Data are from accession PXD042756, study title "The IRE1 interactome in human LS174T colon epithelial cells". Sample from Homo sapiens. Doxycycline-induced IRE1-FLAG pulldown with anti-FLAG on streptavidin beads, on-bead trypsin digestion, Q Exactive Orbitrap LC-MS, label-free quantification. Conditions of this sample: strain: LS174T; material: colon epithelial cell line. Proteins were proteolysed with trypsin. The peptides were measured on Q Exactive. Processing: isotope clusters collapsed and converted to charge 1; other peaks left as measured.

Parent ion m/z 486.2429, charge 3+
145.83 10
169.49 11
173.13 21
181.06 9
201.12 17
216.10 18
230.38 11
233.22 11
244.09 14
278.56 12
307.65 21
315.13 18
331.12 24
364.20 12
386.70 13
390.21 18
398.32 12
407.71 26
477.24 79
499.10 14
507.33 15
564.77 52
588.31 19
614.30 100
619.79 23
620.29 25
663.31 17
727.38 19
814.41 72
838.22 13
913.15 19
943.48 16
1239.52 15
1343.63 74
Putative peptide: ISQDAQSLHSGASR 99%
PTMs: none | Elemental formula: C58H97N21O23 | Precursor error: +0.2 ppm | Share of listed intensity explained: 76% | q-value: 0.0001 | Protein's organism: Homo sapiens | Precursor neutral mass: 1455.707 Da | Order taken from the database: D4-Q6, G11-R14
Assignments: {"y4": 390.21, "y5": 477.24, "y6": 614.30, "y6(2+)": 307.65, "y7": 727.38, "y7(2+)": 364.20, "y8": 814.41, "y8(2+)": 407.71, "y11(2+)": 564.77, "y13": 1343.63, "b2": 201.12, "y12-H2O(2+)": 619.79, "y12-NH3(2+)": 620.29, "y13-H2O(2+)": 663.31, "a2": 173.13, "int(SQ)": 216.10, "int(QD)": 244.09, "int(QDA)": 315.13, "int(SQD)": 331.12}